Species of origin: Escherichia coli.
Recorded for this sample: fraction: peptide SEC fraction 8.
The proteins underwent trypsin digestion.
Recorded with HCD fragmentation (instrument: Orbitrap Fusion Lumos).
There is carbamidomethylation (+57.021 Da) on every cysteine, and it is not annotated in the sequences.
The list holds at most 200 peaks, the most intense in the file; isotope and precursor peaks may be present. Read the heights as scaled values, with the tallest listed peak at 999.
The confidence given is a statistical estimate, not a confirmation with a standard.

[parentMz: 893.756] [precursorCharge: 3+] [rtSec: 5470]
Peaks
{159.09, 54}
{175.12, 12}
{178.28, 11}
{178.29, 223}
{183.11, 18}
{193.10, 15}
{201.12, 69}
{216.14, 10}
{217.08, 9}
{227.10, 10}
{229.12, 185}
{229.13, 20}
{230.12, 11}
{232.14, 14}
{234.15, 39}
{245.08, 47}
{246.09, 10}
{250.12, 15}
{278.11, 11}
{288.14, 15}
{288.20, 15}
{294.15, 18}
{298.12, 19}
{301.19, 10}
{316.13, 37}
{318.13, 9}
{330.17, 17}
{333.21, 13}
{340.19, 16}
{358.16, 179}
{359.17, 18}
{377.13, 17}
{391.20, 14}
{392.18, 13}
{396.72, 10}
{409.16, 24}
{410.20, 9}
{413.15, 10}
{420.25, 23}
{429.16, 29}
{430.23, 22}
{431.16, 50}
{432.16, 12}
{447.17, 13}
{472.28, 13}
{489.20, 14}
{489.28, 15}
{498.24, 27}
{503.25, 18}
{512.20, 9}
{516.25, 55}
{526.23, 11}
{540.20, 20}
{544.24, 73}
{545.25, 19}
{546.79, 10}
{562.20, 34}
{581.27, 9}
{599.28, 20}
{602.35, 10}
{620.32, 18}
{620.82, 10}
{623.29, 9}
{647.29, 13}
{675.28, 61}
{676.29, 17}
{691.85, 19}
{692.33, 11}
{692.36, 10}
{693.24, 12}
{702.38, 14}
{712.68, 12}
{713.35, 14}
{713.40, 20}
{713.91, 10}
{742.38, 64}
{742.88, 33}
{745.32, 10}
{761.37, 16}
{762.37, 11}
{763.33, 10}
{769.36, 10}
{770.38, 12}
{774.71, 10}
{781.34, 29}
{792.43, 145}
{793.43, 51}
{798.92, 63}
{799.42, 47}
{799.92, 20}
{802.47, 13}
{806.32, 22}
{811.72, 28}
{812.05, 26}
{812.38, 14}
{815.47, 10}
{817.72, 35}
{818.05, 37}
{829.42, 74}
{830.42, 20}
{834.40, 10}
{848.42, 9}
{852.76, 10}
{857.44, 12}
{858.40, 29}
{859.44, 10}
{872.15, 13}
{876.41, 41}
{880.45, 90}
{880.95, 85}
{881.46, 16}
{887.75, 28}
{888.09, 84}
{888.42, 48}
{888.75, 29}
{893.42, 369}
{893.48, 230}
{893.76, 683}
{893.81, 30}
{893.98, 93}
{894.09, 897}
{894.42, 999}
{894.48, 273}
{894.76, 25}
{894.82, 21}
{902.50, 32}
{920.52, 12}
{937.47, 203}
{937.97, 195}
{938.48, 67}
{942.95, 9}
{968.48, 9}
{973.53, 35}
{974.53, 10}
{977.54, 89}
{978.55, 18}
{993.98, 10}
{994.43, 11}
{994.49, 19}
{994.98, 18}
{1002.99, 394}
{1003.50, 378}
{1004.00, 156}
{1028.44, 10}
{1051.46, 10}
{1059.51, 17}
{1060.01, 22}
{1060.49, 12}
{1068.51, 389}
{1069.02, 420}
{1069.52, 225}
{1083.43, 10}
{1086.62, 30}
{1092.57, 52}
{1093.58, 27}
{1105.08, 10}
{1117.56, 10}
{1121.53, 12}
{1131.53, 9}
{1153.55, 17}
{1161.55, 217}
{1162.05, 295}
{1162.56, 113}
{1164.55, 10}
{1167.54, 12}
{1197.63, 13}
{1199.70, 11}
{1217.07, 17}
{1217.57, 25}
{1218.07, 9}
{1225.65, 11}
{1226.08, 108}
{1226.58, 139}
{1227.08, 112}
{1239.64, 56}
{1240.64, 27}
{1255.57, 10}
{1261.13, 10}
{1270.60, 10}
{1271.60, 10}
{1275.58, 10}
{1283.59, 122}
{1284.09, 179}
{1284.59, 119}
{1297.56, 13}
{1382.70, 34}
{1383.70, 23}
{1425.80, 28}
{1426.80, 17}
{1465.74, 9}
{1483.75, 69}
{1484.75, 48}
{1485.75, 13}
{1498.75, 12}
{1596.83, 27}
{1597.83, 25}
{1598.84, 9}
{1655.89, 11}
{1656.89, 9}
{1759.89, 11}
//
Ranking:
1. IDEWMMNYLTE(+14.02)FDGKPFQSVSK, probability 0.90
Mods: methylation on E11 | Calculated monoisotopic mass: 2678.2397 Da | Bonds covered: 18 of 21 | Protein match: Chaperone protein HtpG (htpG, P0A6Z5) | Residues: 464-485 | Neutral mass: 2678.246 Da
Assigned peaks:
prec³⁺ 13C2: 894.42
prec³⁺ 13C: 894.09
prec³⁺: 893.76
y18²⁺ 13C: 1069.02
y17²⁺: 1002.99
y18²⁺: 1068.51
y17²⁺ 13C: 1003.50
y19²⁺ 13C: 1162.05
y18²⁺ 13C2: 1069.52
y19²⁺: 1161.55
y16²⁺: 937.47
y16²⁺ 13C: 937.97
b2: 229.12
y21²⁺ 13C: 1284.09
b3: 358.16
y17²⁺ 13C2: 1004.00
y7: 792.43
y20²⁺ 13C: 1226.58
y21²⁺: 1283.59
y21²⁺ 13C2: 1284.59
y19²⁺ 13C2: 1162.56
y20²⁺ 13C2: 1227.08
y20²⁺: 1226.08
y15²⁺: 880.45
y9: 977.54
y15²⁺ 13C: 880.95
prec-NH3³⁺: 888.09
b4: 544.24
a2: 201.12
y13: 1483.75
y16²⁺ 13C2: 938.48
y13²⁺: 742.38
y14²⁺: 798.92
b5: 675.28
y11: 1239.64
a4: 516.25
imm. W: 159.09
y10: 1092.57
y7 13C: 793.43
DEW internal: 431.16
y13 13C: 1484.75
prec-NH3³⁺ 13C: 888.42
y14²⁺ 13C: 799.42
DE internal: 245.08
y2: 234.15
EW internal: 316.13
y20³⁺ 13C: 818.05
y20³⁺: 817.72
DEWM internal: 562.20
y12: 1382.70
y13²⁺ 13C: 742.88
EWM-H2O internal: 429.16
prec-NH3³⁺ 13C2: 888.75
prec-H2O³⁺: 887.75
y14: 1596.83
y10 13C: 1093.58
y11 13C: 1240.64
y14 13C: 1597.83
y20-H2O²⁺ 13C: 1217.57
prec³⁺ 13C3: 894.76
MNY internal: 409.16
y4: 420.25
y12 13C: 1383.70
b6: 806.32
y18-H2O²⁺ 13C: 1060.01
MMNY internal: 540.20
y14²⁺ 13C2: 799.92
y17-NH3²⁺: 994.49
y12²⁺: 691.85
EW-H2O internal: 298.12
b4 13C: 545.25
b3 13C: 359.17
y17-NH3²⁺ 13C: 994.98
y9 13C: 978.55
y11²⁺: 620.32
y18-H2O²⁺: 1059.51
a3: 330.17
MMN internal: 377.13
y20-H2O²⁺: 1217.07
b5 13C: 676.29
y15²⁺ 13C2: 881.46
NY-CO internal: 250.12
y9²⁺: 489.28
EW-CO internal: 288.14
NYL internal: 391.20
EWM internal: 447.17
y13 13C2: 1485.75
TE(+14.02)F internal: 392.18
y3: 333.21
a5: 647.29
b10: 1297.56
y8: 920.52
DEW internal 13C: 432.16
y15: 1759.89
b4-H2O: 526.23
b2 13C: 230.12
NY internal: 278.11
MN internal: 246.09
y17-H2O²⁺: 993.98
y2-H2O: 216.14
y11²⁺ 13C: 620.82
y19³⁺: 774.71
b8: 1083.43
y7²⁺: 396.72
y12²⁺ 13C: 692.36
DEW-H2O internal: 413.15
y10²⁺: 546.79
WM internal: 318.13
DE-CO internal: 217.08
y20-H2O²⁺ 13C2: 1218.07
y13-H2O: 1465.74
y14 13C2: 1598.84